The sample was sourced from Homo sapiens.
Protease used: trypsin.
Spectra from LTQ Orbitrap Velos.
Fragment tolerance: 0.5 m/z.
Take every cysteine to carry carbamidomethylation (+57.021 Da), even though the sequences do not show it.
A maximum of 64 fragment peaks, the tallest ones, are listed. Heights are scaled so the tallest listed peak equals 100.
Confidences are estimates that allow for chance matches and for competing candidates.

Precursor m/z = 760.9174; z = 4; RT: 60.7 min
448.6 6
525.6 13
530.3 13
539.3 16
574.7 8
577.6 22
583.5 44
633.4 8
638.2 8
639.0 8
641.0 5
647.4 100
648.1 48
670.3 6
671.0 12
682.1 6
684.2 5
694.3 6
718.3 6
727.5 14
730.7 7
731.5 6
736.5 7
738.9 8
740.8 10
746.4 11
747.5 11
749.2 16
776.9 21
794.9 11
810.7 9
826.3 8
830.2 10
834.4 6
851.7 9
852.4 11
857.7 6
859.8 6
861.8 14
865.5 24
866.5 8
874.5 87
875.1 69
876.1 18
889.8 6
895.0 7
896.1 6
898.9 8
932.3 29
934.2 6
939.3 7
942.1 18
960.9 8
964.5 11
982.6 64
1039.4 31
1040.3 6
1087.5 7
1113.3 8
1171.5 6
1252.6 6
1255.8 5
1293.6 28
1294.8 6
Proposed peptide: VKKFEQGFITDPVVLSPSHTVGDVLEAK, probability 0.99
Mods: none
Formula: C139H222N34O42
Precursor error: +4.1 ppm
Bond coverage: 10 of 27
Source protein: Inosine-5'-monophosphate dehydrogenase 1 (IMPDH1, P20839)
Residues: 107-134
Taxon: Homo sapiens
Assigned peaks: 530.3 b14^3+ or b9-H2O^2+, 539.3 b9^2+, 583.5 y17^3+, 647.4 b11^2+, 731.5 y7, 776.9 y15^2+, 794.9 b14^2+, 851.7 b15^2+, 865.5 y17-H2O^2+, 874.5 y17^2+, 895.0 b16^2+, 932.3 y18^2+, 942.1 b26^3+, 964.5 b8, 982.6 y19^2+, 1039.4 y20^2+, 1252.6 y12, 1293.6 b11, 1294.8 b11 13C